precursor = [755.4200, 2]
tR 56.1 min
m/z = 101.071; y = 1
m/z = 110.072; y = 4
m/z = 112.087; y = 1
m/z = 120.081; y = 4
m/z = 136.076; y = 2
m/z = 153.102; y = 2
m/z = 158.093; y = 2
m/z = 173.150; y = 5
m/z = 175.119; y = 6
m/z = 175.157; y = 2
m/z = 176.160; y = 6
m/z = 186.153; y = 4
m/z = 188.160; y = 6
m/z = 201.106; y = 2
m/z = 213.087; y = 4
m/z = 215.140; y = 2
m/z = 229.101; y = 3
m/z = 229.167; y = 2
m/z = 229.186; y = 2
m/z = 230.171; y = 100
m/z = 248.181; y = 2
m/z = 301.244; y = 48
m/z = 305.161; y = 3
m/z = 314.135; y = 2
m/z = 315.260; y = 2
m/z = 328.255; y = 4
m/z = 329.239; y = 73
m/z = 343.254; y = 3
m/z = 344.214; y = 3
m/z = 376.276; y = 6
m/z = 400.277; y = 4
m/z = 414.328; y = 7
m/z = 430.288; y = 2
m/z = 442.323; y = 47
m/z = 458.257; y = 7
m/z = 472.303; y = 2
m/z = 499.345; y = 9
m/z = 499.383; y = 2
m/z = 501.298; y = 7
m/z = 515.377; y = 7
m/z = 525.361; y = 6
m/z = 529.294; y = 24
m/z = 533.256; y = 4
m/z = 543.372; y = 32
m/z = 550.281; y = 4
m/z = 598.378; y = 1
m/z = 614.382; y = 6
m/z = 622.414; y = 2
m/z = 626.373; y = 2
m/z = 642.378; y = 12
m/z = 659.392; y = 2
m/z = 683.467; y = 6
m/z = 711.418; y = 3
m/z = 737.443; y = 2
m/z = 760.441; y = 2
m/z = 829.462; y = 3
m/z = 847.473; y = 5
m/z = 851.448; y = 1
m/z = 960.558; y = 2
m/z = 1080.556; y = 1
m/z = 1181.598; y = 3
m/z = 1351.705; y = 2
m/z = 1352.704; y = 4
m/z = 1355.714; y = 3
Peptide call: [TMT6plex]-VTTQTSLPMFR
How sure: very strong
Mods: a TMT 6/10/11-plex tag on the N-terminus
Error: +2.0 ppm
Intensity explained: 51%
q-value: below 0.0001
Protein: Sorting nexin-1 (Snx1, Q9WV80)
Location: 167-177
Taxon: Mus musculus
Neutral mass: 1508.825 Da
Marked peaks: [(101.071, "immonium Q"), (112.087, "immonium R-NH3"), (120.081, "immonium F"), (158.093, "y1-NH3"), (175.119, "y1"), (230.171, "tag ion"), (301.244, "a1"), (305.161, "y2-NH3"), (329.239, "b1"), (430.288, "b2"), (533.256, "y4-NH3"), (550.281, "y4"), (659.392, "b4"), (760.441, "b5"), (829.462, "b6-H2O"), (847.473, "b6"), (851.448, "y7"), (960.558, "b7"), (1080.556, "y9"), (1181.598, "y10")]

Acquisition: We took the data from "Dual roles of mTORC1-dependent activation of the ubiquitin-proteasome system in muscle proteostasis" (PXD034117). Organism of origin: Mus musculus. Sample conditions: material: skeletal muscle. Digest: trypsin. Spectra from Q Exactive HF.